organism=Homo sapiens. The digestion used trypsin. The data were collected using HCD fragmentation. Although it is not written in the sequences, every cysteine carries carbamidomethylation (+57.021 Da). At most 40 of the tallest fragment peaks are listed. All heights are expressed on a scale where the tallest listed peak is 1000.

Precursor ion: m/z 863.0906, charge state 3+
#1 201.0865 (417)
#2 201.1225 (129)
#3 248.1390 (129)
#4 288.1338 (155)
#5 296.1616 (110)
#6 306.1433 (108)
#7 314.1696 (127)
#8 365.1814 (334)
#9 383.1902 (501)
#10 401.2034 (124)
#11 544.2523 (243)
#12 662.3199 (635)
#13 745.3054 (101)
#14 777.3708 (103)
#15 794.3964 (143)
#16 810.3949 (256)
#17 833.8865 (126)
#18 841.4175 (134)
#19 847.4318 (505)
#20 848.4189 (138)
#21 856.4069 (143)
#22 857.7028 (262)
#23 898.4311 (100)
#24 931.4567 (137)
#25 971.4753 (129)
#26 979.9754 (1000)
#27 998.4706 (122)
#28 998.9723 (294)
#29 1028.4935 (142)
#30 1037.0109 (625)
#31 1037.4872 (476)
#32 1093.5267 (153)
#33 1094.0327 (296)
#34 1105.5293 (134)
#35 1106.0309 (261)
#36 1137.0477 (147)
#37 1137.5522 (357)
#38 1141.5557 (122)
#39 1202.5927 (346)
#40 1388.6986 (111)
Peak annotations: 544.25: y4 | 794.40: y6 | 1202.59: y10 | 1388.70: y12 | 931.46: y16^2 | 979.98: y17^2 | 1037.49: y18^2 | 1094.03: y19^2 | 1137.55: y20^2 | 201.09: b2 | 314.17: b3 | 401.20: b4 | 777.37: y6-NH3 | 847.43: y7-H2O | 848.42: y7-NH3 | 971.48: y17-NH3^2 | 1028.49: y18-H2O^2 | 296.16: b3-H2O | 383.19: b4-H2O | 810.39: b8-NH3 | 201.12: int LS
Best match: EALSIN[Deamidated]PTDAWSVHTVAHIHEMK
Match probability: 90%
Modified residues: deamidation on N6
Calculated mass: 2586.2537 Da
Precursor mass error: -1.4 ppm
Matched intensity: 59%
Protein: Tetratricopeptide repeat protein 38 (TTC38, Q5R3I4)
Protein's organism: Homo sapiens
Order not fixed by the main ion series: E1-A2, T8-W11, S12-V13, H14-A17, H18-I19, H20-K23